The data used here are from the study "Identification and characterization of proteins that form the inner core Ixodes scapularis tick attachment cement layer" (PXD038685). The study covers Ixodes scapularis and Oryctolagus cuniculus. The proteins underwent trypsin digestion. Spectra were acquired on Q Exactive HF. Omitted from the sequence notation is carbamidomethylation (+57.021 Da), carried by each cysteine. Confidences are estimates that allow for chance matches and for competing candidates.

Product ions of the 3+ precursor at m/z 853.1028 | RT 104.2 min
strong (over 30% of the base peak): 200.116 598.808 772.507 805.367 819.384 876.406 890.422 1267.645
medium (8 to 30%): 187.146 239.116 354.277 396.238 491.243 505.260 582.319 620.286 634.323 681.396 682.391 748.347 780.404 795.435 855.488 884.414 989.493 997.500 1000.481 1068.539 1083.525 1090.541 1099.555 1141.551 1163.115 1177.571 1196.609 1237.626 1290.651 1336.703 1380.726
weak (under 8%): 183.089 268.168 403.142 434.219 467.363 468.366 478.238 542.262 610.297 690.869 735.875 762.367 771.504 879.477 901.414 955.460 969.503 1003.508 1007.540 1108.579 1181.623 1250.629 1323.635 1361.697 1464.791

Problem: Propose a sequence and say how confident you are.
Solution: (carb)-RPVWVNCQLALSTLAGQEGCVR
How sure: 85%
Next best: something unlisted, probability 15%

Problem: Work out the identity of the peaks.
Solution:
* 434.219 = y3+
* 491.243 = y4+
* 620.286 = y5+
* 748.347 = y6+
* 805.367 = y7+
* 876.406 = y8+
* 989.493 = y9+
* 1090.541 = y10+
* 1177.571 = y11+
* 1290.651 = y12+
* 1361.697 = y13+
* 200.116 = b1+
* 396.238 = b3+
* 582.319 = b4+
* 795.435 = b6+
* 955.460 = b7+
* 478.238 = b7++
* 1083.525 = b8+
* 542.262 = b8++
* 1196.609 = b9+
* 598.808 = b9++
* 1267.645 = b10+
* 634.323 = b10++
* 1380.726 = b11+
* 690.869 = b11++
* 969.503 = b17++
* 1250.629 = b10-NH3+
* 403.142 = int NCQ

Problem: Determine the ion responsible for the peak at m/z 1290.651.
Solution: m/z 1290.651 is labelled y12+, which refers to the last 12 residues (LSTLAGQEGCVR), charge 1+.